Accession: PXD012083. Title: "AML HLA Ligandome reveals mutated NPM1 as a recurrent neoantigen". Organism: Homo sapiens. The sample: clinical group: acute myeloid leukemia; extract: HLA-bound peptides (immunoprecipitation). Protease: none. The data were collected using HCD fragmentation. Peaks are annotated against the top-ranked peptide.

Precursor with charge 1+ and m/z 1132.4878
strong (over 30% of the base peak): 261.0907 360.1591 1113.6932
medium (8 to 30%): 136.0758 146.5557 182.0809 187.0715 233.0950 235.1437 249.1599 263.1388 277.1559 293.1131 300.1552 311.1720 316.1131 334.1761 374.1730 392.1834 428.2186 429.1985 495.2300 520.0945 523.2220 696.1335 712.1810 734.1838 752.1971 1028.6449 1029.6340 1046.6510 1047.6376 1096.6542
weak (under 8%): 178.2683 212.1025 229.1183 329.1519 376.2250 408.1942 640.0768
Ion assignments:
136.0758 immonium Y
182.0809 y1
233.0950 a2
261.0907 b2
293.1131 y2-H2O
300.1552 int(LGE)
316.1131 int(GEE)
334.1761 int(YLG)
360.1591 b3
374.1730 int(EVY-H2O)
376.2250 int(VYL)
392.1834 int(EVY)
429.1985 int(LGEE)
495.2300 a4
523.2220 b4
Top candidate: MEVYLGEEY (confidence 98%)
Theoretical neutral mass: 1131.4794 Da
Precursor mass error: +1.0 ppm
Share of listed intensity explained: 54%
Cleavages seen: 4 of 8
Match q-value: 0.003
Source protein: ATPase PAAT (PAAT, Q9H8K7)
Residues: 99-107
Protein's organism: Homo sapiens
Order not shown by the fragments: M1-E2, L5-E8